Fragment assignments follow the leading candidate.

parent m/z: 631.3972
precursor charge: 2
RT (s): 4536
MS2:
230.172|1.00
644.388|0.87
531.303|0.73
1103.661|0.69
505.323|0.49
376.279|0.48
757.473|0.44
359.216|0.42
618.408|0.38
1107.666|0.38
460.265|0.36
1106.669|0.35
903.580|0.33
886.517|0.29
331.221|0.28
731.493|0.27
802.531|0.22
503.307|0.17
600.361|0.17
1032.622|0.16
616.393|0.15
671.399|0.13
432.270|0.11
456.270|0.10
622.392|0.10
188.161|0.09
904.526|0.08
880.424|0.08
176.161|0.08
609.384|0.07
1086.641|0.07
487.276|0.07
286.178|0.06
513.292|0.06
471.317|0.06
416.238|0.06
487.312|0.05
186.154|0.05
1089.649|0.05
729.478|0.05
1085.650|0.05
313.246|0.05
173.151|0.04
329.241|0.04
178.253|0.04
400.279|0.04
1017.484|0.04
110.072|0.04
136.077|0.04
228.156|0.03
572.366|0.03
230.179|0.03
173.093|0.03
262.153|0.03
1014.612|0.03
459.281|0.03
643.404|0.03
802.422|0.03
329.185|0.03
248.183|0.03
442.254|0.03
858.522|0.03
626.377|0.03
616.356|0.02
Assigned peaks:
376.279: y1 +K[TMT6plex]
505.323: y2 +E
618.408: y3 +I
731.493: y4 +L
802.531: y5 +A
903.580: y6 +T
359.216: b1 +[TMT6plex]-E
460.265: b2 +T
531.303: b3 +A
644.388: b4 +L
757.473: b5 +I
886.517: b6 +E
487.312: y2-H2O
442.254: b2-H2O
513.292: b3-H2O
626.377: b4-H2O
331.221: a1
432.270: a2
503.307: a3
616.393: a4
729.478: a5
858.522: a6
622.392: precursor-H2O 2+
173.093: int TA
286.178: int TAL
230.172: intact tag
Plausible peptides:
* [TMT6plex]-ETALIEK[TMT6plex] - confident
Error: +8.2 ppm; Matched intensity: 68%; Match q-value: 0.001; Organism: Desulfitobacterium hafniense; Neutral mass: 1260.780 Da; Stretches of unproven order: none

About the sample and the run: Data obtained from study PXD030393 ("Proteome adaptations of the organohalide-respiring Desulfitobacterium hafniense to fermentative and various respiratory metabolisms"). The sample analysed here came from Desulfitobacterium hafniense DCB-2. The peptides result from digestion with trypsin. MS instrument: Orbitrap Fusion Lumos | fragmentation: HCD.